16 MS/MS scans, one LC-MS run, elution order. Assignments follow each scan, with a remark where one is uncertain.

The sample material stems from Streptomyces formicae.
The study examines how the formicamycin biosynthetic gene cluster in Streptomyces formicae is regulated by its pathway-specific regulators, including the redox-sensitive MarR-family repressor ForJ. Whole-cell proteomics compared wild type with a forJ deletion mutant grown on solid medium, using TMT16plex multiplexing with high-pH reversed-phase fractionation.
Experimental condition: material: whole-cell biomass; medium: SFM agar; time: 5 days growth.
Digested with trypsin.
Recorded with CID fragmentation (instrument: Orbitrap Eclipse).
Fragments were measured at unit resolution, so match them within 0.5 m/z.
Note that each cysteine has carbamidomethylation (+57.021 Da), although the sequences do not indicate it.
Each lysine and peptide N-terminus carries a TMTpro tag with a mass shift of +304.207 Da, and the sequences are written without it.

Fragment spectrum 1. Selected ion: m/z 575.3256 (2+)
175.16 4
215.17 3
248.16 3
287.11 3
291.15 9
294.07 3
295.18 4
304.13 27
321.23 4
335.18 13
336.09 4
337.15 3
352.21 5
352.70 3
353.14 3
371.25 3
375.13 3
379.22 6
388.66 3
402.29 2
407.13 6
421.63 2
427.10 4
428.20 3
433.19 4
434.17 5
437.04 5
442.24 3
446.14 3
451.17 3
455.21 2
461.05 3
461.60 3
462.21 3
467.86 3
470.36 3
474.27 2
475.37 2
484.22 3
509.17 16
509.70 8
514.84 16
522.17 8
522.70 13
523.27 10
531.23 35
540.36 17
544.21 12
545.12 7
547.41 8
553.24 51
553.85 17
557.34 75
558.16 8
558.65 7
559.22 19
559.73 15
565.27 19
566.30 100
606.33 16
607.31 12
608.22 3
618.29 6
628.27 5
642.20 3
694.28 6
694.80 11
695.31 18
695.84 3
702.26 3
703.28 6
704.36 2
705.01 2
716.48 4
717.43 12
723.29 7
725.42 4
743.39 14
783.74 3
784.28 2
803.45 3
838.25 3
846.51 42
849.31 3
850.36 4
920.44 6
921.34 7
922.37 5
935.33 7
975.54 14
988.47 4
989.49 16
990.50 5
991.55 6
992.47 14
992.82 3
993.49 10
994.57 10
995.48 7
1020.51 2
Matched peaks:
- y1+ +R, 175.16
- y2+ +E, 304.13
- y3+ +E, 433.19
- y6+ +LAV, 716.48
- b1+ +E, 434.17
- b2+ +L, 547.41
- b3+ +A, 618.29
- b4+ +V, 717.43
- b5+ +E, 846.51
- b6+ +E, 975.54
- y2-NH3+, 287.11
- prec-H2O++, 566.30
What it could be:
* ELAVEER (tentative, 60%)
* another sequence or form (tentative, 40%)
Neutral mass: 1148.637 Da

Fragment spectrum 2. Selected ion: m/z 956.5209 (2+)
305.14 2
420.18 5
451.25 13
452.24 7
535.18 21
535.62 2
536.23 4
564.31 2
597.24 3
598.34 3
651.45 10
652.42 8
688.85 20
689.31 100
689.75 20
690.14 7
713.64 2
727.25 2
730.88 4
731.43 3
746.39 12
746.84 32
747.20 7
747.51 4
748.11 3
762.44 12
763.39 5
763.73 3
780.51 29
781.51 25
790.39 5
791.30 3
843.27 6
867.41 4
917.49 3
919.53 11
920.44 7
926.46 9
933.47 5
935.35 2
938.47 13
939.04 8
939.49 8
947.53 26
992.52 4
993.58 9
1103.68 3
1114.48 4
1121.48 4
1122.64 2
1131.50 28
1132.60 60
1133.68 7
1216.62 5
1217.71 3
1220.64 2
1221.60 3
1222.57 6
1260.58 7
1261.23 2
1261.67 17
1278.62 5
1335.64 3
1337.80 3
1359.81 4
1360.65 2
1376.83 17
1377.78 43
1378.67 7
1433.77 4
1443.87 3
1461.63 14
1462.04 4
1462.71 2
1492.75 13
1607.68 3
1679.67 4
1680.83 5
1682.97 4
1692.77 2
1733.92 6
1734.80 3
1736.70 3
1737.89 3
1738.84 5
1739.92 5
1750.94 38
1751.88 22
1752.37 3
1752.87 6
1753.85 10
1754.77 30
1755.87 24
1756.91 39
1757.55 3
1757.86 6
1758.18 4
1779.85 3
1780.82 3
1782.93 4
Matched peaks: nothing assigned
What it could be: no confident match
Neutral mass: 1911.027 Da

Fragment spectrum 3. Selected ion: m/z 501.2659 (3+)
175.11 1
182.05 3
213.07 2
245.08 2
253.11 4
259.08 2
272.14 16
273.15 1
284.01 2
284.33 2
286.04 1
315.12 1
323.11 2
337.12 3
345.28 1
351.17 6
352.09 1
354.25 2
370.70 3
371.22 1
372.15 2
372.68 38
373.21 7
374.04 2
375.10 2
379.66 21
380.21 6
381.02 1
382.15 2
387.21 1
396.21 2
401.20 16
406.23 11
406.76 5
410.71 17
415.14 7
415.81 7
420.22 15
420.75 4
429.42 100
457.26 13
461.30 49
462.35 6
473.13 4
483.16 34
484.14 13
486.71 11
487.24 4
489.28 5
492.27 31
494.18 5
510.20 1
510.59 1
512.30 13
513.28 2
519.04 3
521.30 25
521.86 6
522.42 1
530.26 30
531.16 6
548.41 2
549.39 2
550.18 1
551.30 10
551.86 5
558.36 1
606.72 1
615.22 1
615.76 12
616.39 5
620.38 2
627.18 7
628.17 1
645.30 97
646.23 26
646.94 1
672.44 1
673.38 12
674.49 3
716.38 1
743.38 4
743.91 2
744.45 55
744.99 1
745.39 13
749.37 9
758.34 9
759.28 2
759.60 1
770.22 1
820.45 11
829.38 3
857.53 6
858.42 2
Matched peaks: nothing assigned
What it could be: no confident match
Neutral mass: 1500.776 Da

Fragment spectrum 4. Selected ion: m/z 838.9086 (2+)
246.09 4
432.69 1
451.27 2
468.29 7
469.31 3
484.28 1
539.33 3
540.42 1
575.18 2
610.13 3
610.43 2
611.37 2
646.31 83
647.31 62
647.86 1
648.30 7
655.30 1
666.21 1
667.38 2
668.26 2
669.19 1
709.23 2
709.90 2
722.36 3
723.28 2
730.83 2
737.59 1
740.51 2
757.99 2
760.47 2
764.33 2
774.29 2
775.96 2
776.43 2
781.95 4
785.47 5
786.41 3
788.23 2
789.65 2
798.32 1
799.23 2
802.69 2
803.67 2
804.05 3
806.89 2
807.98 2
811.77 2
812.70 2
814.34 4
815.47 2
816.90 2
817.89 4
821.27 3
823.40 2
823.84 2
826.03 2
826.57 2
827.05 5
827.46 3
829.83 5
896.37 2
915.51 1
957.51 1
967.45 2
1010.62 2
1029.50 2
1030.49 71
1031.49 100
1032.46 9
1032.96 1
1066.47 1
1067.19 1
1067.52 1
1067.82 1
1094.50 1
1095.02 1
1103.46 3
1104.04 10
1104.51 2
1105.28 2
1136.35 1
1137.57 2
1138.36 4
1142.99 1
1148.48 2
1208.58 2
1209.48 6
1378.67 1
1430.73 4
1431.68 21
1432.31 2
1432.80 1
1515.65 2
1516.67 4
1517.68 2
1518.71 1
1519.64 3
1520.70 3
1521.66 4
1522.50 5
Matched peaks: nothing assigned
What it could be: unassigned
Neutral mass: 1675.803 Da

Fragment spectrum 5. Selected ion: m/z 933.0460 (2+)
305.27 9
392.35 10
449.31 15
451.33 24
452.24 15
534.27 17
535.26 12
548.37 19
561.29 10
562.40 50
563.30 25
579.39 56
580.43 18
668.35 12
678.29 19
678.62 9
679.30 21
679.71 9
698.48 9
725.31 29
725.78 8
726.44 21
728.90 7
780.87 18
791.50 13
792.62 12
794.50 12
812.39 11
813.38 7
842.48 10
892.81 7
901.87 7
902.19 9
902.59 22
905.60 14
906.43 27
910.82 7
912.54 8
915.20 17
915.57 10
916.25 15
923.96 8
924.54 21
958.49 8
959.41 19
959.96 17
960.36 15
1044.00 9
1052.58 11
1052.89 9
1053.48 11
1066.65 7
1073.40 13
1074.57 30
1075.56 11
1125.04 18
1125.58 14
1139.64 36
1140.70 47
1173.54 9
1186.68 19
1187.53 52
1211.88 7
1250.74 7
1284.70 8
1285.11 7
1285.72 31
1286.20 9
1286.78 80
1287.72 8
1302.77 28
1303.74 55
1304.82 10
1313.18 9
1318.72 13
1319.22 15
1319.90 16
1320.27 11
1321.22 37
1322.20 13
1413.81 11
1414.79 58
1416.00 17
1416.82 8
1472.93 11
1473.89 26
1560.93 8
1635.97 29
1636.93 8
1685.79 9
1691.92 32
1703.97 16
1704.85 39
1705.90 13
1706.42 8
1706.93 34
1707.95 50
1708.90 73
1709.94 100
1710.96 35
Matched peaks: nothing assigned
What it could be: no peptide assigned
Neutral mass: 1864.077 Da

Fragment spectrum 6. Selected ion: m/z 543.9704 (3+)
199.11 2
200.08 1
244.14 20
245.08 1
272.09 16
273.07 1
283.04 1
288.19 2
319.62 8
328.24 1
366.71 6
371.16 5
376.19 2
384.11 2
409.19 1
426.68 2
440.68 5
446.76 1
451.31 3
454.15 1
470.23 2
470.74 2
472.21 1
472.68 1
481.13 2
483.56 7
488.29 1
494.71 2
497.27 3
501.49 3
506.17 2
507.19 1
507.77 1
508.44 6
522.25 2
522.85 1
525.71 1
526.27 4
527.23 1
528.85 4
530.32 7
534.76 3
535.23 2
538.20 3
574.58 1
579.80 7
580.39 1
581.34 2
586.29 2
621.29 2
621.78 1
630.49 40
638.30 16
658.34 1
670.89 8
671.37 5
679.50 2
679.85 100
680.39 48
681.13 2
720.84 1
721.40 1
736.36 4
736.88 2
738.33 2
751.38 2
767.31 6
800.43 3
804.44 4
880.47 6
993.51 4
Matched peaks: nothing assigned
What it could be: none found
Neutral mass: 1628.889 Da

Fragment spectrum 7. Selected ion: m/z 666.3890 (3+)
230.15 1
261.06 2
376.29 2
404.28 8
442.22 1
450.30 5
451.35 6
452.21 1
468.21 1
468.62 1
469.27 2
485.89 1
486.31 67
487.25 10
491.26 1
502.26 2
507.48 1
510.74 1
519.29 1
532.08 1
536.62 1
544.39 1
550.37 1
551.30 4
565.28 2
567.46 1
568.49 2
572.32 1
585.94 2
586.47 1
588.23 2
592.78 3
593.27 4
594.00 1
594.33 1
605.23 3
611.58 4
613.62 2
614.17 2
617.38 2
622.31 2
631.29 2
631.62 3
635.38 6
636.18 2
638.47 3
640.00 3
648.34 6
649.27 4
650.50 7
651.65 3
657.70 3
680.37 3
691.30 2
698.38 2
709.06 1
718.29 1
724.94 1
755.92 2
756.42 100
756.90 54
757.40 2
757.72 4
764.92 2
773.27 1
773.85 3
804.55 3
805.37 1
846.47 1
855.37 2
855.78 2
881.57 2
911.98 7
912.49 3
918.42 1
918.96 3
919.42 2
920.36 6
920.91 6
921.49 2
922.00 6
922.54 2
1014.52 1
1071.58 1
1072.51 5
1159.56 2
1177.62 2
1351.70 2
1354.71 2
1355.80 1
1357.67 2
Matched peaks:
- y4+, 486.31
- b4+, 804.55
- b8++, 650.50
- b10++ +PD, 756.42
- b12++ +PT, 855.78
- b13++ +L, 911.98
- y6-H2O+, 680.37
- y4+ isotope, 487.25
- b4+ isotope, 805.37
What it could be:
* WSLLPLREPDPTLR (fairly confident, 90%)
Molecular formula: C86[13C]7H150N22[15N]2O24; Calculated mass: 1996.1430 Da; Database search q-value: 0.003; Neutral mass: 1996.145 Da

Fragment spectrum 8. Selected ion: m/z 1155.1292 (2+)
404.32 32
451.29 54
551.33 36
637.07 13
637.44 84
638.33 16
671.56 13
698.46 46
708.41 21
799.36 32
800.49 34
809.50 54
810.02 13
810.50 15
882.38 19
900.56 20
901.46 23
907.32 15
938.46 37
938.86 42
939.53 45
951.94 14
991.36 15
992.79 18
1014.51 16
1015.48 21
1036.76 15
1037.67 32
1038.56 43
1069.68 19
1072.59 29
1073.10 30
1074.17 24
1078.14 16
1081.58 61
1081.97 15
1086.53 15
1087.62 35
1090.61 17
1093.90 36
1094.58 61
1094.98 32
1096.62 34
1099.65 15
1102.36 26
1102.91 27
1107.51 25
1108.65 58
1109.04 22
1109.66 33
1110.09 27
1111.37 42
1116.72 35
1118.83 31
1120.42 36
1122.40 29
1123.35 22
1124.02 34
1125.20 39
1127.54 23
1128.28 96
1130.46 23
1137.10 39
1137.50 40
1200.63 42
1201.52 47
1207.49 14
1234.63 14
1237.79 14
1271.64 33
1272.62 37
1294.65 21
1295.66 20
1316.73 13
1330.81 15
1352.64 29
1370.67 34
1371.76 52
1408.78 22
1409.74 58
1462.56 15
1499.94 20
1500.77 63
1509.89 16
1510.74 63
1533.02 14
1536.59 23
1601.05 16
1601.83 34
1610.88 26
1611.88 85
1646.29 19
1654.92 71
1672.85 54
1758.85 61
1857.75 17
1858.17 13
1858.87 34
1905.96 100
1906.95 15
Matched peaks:
- y1+ +K, 451.29
- y2+ +W, 637.44
- y3+ +A, 708.41
- y4+ +T, 809.50
- y5+ +E, 938.46
- y6+ +V, 1037.67
- y7+ +A, 1108.65
- y8+ +E, 1237.79
- y9+ +G, 1294.65
- y11+ +GG, 1408.78
- y12+ +T, 1509.89
- y13+ +T, 1610.88
- b1+ +V, 404.32
- b2+ +F, 551.33
- b3+ +F, 698.46
- b4+ +T, 799.36
- b5+ +T, 900.56
- b7+ +GG, 1014.51
- b9+ +GE, 1200.63
- b10+ +A, 1271.64
- b11+ +V, 1370.67
- y7-H2O+, 1090.61
- b6-H2O+, 939.53
- b11-H2O+, 1352.64
- y2+ isotope, 638.33
- y9+ isotope, 1295.66
What it could be:
* VFFTTGGGEAVETAWK selected as M+1 (fairly confident, 90%)
Molecular formula: C95[13C]14H164N20[15N]4O30; Calculated mass: 2307.2396 Da; Neutral mass: 2308.244 Da (M+1 peak)

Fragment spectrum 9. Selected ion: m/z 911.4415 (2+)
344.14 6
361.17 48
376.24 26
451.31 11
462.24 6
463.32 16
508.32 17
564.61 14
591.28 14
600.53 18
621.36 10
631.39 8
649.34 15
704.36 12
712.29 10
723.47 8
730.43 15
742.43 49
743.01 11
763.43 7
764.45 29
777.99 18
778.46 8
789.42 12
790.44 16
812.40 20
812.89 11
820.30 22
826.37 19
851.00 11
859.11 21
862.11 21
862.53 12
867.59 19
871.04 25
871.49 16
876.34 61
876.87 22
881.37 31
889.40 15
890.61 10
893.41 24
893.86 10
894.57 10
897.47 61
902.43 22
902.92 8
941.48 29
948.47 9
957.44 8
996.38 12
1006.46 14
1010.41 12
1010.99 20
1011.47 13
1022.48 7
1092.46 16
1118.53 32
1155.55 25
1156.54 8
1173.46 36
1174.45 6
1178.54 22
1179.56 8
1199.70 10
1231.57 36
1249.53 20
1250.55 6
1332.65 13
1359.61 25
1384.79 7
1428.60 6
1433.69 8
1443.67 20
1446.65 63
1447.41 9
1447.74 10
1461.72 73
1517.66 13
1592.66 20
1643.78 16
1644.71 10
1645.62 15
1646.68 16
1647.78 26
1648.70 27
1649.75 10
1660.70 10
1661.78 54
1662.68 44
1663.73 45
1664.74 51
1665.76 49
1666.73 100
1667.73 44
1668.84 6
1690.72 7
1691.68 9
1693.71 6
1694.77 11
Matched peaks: nothing assigned
What it could be: unassigned
Neutral mass: 1820.868 Da

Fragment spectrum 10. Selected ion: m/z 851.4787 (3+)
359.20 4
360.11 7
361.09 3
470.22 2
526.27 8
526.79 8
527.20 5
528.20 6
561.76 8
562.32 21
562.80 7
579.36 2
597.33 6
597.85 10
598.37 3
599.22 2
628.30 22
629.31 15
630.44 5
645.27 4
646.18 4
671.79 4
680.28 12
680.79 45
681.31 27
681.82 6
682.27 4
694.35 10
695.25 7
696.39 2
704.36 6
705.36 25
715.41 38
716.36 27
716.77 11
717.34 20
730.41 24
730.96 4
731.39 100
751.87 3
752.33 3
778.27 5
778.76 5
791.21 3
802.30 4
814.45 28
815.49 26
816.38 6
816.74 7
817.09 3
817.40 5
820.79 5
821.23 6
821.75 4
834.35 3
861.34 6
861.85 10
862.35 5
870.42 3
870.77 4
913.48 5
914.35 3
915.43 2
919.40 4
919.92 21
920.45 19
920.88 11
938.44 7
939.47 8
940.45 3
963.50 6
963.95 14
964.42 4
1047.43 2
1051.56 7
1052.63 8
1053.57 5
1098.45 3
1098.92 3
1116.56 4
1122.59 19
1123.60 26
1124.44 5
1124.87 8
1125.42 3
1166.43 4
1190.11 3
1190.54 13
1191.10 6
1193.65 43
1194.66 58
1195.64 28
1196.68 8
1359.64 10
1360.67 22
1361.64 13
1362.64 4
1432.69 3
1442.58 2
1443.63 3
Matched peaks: nothing assigned
What it could be: none found
Neutral mass: 2551.414 Da

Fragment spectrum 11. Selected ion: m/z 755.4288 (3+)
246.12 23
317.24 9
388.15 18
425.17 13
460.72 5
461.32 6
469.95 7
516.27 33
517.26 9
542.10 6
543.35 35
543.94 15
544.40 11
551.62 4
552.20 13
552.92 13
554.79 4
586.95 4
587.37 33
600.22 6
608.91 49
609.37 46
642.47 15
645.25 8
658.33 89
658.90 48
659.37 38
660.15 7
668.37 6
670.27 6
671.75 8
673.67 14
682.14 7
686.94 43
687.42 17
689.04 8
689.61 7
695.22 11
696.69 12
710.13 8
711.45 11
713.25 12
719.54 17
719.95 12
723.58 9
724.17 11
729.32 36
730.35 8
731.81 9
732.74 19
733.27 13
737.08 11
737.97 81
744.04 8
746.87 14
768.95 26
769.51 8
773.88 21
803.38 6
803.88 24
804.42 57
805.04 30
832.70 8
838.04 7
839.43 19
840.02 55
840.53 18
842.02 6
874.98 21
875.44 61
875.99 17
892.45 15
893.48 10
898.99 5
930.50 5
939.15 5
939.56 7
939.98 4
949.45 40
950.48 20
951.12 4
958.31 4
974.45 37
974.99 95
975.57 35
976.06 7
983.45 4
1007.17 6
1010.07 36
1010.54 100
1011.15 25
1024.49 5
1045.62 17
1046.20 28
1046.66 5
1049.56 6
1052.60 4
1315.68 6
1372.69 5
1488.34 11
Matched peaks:
- y2+ +AR, 246.12
- y3+ +A, 317.24
- y4+ +A, 388.15
- y5+ +Q, 516.27
- y6+ +A, 587.37
- y7+ +A, 658.33
- y8+ +A, 729.32
- y9+ +Y, 892.45
- y10+ +G, 949.45
- b9++, 608.91
- b10+ +V, 1315.68
- b10++, 658.90
- b11+ +G, 1372.69
- b11++, 686.94
- b13++ +YA, 804.42
- b14++ +A, 839.43
- b15++ +A, 874.98
- b16++ +Q, 939.15
- b17++ +A, 974.99
- b18++ +A, 1010.54
- b19++ +A, 1045.62
- y8-H2O+, 711.45
- y15-H2O++, 746.87
- y16-H2O++, 803.38
- y5+ isotope, 517.26
- y8+ isotope, 730.35
- y9+ isotope, 893.48
- y10+ isotope, 950.48
What it could be:
* PAAPLTTFLVGYAAAQAAAR (fairly confident, 90%)
Molecular formula: C98[13C]7H167N25[15N]2O28; Calculated mass: 2263.2649 Da; Neutral mass: 2263.265 Da

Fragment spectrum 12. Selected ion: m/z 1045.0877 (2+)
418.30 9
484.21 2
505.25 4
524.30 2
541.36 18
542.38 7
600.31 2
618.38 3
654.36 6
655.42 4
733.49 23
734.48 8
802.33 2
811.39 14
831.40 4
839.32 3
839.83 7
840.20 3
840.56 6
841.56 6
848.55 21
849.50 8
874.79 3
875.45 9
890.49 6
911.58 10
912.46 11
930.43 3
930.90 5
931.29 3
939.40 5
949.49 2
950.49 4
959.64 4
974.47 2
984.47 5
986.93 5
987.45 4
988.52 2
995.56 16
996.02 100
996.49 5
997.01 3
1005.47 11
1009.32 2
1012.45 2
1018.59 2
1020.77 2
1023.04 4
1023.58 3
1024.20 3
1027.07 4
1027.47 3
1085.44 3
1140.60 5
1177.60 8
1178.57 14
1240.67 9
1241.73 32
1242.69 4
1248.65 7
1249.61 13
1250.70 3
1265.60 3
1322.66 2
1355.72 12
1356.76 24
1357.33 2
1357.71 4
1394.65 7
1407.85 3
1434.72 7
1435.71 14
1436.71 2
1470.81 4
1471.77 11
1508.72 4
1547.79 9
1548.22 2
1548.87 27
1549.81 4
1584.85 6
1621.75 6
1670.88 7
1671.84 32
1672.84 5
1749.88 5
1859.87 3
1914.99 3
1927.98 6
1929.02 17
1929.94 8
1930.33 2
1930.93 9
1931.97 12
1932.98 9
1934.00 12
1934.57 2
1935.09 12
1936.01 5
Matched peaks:
- y5+, 541.36
- y6+ +L, 654.36
- y7+ +W, 840.56
- y8+ +A, 911.58
- y11+ +TVE, 1240.67
- y12+ +D, 1355.72
- y13+ +D, 1470.81
- y15+ +SL, 1670.88
- b1+ +L, 418.30
- b2+ +S, 505.25
- b3+ +L, 618.38
- b4+ +D, 733.49
- b5+ +D, 848.55
- b6+ +T, 949.49
- b8+ +VE, 1177.60
- b9+ +A, 1248.65
- b10+ +W, 1434.72
- b11+ +L, 1547.79
- y5-NH3+, 524.30
- y9-NH3+, 1023.58
- y5+ isotope, 542.38
- b4+ isotope, 734.48
- b5+ isotope, 849.50
What it could be:
* LSLDDTVEAWLPGLVR selected as M+1 (fairly confident, 90%)
Molecular formula: C89[13C]7H155N21[15N]2O28; Calculated mass: 2087.1587 Da; Neutral mass: 2088.161 Da (M+1 peak)

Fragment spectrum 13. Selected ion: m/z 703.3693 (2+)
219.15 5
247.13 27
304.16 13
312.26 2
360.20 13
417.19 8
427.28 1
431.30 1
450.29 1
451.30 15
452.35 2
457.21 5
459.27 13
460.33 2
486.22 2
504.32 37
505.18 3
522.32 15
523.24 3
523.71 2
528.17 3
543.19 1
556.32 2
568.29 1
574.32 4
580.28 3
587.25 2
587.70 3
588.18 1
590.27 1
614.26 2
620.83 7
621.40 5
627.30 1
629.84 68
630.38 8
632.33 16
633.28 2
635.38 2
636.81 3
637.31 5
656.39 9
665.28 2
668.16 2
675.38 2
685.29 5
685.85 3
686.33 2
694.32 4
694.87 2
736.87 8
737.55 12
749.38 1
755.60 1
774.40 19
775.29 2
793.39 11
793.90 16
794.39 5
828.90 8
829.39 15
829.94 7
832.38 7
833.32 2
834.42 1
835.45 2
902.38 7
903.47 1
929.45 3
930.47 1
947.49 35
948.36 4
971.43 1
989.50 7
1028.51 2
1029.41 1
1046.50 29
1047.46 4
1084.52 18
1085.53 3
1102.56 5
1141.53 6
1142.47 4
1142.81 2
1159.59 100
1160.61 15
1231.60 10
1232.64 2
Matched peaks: nothing assigned
What it could be: unassigned
Neutral mass: 1404.724 Da

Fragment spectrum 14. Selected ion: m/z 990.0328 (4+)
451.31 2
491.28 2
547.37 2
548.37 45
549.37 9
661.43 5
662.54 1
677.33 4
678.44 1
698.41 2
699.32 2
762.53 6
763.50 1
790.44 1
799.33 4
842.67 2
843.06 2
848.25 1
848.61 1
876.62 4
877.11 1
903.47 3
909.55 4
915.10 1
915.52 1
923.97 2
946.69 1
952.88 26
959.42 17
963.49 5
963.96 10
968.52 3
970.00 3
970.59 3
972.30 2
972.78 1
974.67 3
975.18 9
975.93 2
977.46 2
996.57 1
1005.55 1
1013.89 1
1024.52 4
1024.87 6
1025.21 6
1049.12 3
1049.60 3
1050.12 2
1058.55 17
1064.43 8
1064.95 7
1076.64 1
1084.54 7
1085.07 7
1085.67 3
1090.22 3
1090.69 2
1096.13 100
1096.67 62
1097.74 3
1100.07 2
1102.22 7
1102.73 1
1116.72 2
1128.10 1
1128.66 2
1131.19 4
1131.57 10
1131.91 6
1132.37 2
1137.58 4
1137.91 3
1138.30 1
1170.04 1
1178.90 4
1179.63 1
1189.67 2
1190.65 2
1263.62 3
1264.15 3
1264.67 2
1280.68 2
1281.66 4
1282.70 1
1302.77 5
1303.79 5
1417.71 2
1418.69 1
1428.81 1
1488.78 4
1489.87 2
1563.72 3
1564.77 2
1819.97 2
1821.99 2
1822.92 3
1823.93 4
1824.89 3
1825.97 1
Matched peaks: nothing assigned
What it could be: not identified
Neutral mass: 3956.102 Da

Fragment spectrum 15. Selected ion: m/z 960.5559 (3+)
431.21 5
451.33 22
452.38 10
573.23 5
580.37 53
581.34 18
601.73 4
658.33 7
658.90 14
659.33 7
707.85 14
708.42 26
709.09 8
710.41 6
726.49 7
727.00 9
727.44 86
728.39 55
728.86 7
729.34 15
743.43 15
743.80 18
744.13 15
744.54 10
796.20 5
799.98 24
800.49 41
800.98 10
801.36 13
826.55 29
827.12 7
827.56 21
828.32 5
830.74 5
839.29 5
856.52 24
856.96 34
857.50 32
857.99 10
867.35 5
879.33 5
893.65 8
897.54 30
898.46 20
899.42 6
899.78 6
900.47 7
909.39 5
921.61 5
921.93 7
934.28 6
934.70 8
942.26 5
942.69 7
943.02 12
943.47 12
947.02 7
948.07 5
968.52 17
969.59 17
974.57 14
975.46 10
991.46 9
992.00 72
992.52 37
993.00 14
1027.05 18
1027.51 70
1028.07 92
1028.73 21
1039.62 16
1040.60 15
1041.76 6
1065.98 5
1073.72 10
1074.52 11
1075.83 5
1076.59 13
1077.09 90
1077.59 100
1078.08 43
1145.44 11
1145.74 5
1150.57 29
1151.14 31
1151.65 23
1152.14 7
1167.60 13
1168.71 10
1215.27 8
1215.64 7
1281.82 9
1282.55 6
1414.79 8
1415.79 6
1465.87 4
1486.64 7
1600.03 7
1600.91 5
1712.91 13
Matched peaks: nothing assigned
What it could be: unidentified
Neutral mass: 2878.646 Da

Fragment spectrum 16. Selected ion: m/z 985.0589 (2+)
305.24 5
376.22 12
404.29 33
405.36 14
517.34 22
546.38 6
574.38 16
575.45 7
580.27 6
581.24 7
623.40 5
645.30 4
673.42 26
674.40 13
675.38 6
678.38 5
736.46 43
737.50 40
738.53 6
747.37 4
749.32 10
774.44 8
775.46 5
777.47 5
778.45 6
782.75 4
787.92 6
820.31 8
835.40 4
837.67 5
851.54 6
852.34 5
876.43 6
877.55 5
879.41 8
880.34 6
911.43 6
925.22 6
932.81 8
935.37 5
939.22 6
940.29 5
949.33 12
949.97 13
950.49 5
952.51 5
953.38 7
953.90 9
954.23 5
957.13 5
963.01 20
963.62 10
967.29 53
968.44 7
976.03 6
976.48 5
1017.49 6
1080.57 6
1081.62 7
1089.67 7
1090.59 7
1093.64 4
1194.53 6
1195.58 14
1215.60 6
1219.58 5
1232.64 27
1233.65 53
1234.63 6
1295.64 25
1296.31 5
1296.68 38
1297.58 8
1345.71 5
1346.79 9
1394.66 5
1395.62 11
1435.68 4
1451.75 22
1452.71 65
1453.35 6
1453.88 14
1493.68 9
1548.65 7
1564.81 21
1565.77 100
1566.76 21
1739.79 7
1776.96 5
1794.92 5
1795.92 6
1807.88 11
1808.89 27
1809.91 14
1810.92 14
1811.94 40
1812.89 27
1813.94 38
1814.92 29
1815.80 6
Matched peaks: nothing assigned
What it could be: no reliable match
Neutral mass: 1968.103 Da